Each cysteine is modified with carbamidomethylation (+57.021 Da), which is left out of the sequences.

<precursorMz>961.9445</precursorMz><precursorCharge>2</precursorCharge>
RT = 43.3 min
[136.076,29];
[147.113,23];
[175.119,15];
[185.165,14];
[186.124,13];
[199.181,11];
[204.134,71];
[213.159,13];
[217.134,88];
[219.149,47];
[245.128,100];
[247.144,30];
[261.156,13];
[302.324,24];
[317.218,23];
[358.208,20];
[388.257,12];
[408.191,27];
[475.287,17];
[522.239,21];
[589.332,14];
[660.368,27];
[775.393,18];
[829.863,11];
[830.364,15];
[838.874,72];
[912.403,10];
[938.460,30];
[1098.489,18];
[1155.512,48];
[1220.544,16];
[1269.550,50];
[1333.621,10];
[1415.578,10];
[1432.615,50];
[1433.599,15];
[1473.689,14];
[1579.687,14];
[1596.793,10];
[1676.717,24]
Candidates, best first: {"VFPFYNGCYDANSAIGK": "99%"}
Modified residues: only the fixed ones | Monoisotopic mass: 1921.8669 Da | Precursor error: +3.9 ppm | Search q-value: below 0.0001 | Measured neutral mass: 1921.874 Da | Residues the ladder does not order: none
Assigned peaks: {"245.128": "internal-FP", "217.134": "internal-FP-28", "838.874": "y15^2", "204.134": "y2", "1269.550": "y12", "1432.615": "y13", "1155.512": "y11", "219.149": "a2", "247.144": "b2", "938.460": "y9", "136.076": "immonium Y", "408.191": "internal-PFY", "660.368": "y7", "317.218": "y3", "147.113": "y1", "522.239": "internal-PFYN", "775.393": "y8", "1098.489": "y10", "475.287": "y5", "830.364": "y15-17^2", "589.332": "y6", "1579.687": "y14", "186.124": "y2-18", "388.257": "y4", "829.863": "y15-18^2", "1415.578": "y13-17", "912.403": "y16^2"}

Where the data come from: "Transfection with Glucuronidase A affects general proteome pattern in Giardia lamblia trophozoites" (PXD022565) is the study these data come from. The sample was prepared from Giardia duodenalis assemblage B. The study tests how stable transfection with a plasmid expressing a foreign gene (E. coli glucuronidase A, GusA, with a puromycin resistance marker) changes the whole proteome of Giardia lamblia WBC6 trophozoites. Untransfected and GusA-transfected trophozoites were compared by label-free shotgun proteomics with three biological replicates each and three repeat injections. The sample: strain: WBC6; material: trophozoites; genotype: wild type (untransfected); medium: modified TYI-S-33. The digesting enzyme was trypsin. Instrument and fragmentation method: Q Exactive HF, HCD.